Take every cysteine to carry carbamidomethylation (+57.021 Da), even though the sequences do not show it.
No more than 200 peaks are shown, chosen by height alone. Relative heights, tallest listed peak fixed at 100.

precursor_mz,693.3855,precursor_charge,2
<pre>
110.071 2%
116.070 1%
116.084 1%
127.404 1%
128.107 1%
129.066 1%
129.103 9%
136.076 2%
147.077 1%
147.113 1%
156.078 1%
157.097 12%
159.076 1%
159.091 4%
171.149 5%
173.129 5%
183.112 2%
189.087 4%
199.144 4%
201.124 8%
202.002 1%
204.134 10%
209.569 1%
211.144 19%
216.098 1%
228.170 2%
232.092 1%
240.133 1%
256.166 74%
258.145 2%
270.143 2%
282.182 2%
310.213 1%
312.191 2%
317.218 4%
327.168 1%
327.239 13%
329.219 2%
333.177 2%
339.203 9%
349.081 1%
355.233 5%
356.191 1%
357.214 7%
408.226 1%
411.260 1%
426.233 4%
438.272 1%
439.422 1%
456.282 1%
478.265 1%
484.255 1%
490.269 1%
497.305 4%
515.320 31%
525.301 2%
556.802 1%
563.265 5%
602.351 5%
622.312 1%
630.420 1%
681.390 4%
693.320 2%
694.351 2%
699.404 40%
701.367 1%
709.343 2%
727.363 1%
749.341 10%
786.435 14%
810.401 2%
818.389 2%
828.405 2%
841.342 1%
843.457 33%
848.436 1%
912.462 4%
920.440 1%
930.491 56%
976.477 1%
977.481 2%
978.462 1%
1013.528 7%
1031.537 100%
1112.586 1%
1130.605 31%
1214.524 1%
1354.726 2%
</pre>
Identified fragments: 147.113 y1 +K, 204.134 y2 +G, 317.218 y3 +L, 515.320 y5 +PT, 602.351 y6 +S, 699.404 y7 +P, 786.435 y8 +S, 843.457 y9 +G, 930.491 y10 +S, 1031.537 y11 +T, 1130.605 y12 +V, 157.097 b2 +VG, 256.166 b3 +V, 355.233 b4 +V, 456.282 b5 +T, 497.305 y5-H2O, 681.390 y7-H2O, 1013.528 y11-H2O, 1112.586 y12-H2O, 556.802 y12-H2O++, 438.272 b5-H2O, 525.301 b6-H2O, 129.103 a2, 228.170 a3, 327.239 a4, 171.149 internal VV-CO, 173.129 internal VT-CO, 183.112 internal VT-H2O, 189.087 internal TS, 199.144 internal VV, 201.124 internal VT, 232.092 internal SGS, 312.191 internal PTL, 357.214 internal GVVT
Interpretation: VGVVTSGSPSPTLGK
Reliability: confident, 99%
Mods: none
Precursor error: +0.2 ppm
Explained intensity: 80%
Bonds covered: 12 of 14
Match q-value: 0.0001

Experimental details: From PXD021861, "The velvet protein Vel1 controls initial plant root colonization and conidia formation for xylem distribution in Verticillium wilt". Derived from Verticillium dahliae JR2. The study characterises the four velvet proteins of the plant-pathogenic fungus Verticillium dahliae (Vel1, Vel2, Vel3, Vos1) in development, secondary metabolism and tomato infection. For the proteomics part, GFP-tagged velvet proteins were affinity-purified from vegetative mycelium with GFP-Trap beads and compared with free GFP and wild-type controls to find interaction partners. Sample details: strain: JR2; material: mycelium; medium: potato dextrose medium; time: 72 h growth; extract: GFP-Trap affinity pull-down. The digest was prepared with trypsin. The measurements were made on Q Exactive HF. The peak lists were processed by MaxQuant, which moves fragments of known charge to their 1+ m/z.